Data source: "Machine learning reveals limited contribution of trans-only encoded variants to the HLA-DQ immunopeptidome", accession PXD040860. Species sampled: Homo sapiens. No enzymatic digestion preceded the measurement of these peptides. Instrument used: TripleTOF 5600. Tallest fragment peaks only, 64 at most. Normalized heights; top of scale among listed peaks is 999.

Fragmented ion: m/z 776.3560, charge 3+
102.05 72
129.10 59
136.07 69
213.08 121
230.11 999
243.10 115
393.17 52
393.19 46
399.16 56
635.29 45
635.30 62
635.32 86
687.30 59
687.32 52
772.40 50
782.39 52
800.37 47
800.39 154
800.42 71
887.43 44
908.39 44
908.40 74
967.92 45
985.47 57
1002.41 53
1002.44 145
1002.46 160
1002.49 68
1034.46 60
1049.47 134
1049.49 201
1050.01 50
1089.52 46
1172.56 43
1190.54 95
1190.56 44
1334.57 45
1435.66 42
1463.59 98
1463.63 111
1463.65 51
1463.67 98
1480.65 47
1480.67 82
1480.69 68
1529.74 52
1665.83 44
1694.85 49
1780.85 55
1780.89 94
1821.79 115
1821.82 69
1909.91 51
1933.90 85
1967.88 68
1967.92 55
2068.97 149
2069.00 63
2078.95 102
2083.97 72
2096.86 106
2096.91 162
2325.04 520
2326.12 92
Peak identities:
y2	230.11
y3	393.17
y19	2083.97
b6	687.30
b7	800.39
b8	887.43
b9	1002.44
b10	1089.52
b11	1190.54
b13	1334.57
b14	1463.63
b17	1821.79
b18++	967.92
b19++	1049.47
y2-NH3	213.08
y17-H2O	1780.85
b7-H2O	782.39
b11-H2O	1172.56
a1	102.05
a7	772.40
imm. Y	136.07
Potential peptides:
1. ENREGTLSDSTGSEKDDLYPN, probability 0.99
Modified residues: none | Formula: C94H147N27O42 | Precursor mass error: +11.4 ppm | Explained intensity: 41% | Cleavages seen: 12 of 20 | Protein match: Trans-Golgi network integral membrane protein 2 (TGOLN2, O43493) | Position in protein: 353-373 | Order taken from the database: E1-N2, R3-T6, G12-S13, K15-D17, P20-N21